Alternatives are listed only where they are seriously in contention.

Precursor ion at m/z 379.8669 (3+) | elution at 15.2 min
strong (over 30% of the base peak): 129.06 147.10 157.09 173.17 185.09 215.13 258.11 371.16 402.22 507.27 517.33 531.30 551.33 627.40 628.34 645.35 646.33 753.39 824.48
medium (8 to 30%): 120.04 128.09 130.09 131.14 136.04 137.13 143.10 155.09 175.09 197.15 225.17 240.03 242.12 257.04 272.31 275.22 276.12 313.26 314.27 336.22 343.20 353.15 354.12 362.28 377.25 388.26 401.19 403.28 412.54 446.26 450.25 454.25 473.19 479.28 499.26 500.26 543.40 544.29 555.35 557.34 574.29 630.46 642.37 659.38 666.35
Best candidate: TVLASDTHQR[Label:13C(6)15N(4)]
Confidence: confident
Close rivals: -
Elemental formula: C40[13C]6H78N12[15N]4O17 | Precursor error: -2.2 ppm | Matched intensity: 20% | Bonds covered: 7 of 9 | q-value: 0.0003 | Observed mass: 1136.579 Da | Residues the ladder does not order: T1-L3
Marked peaks: y2²⁺ 157.09 | a2 173.17 | y1 185.09 | y2 313.26 | y6²⁺ 377.25 | y3 450.25 | y4 551.33 | y5 666.35 | y6 753.39 | y7 824.48

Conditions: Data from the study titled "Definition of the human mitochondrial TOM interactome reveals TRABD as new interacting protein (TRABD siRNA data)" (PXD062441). Organism of origin: Homo sapiens. Sample conditions: strain: HEK293 Flp-In T-REx; material: whole cell lysate; medium: SILAC DMEM high glucose with 10% dialyzed FBS; time: 72 h after siRNA transfection; silac mix: TRABD siRNA versus non-targeting siRNA. Digestion protease: trypsin. Setup: Orbitrap Ascend, HCD. Fragments were measured at unit resolution, so match them within 0.5 m/z.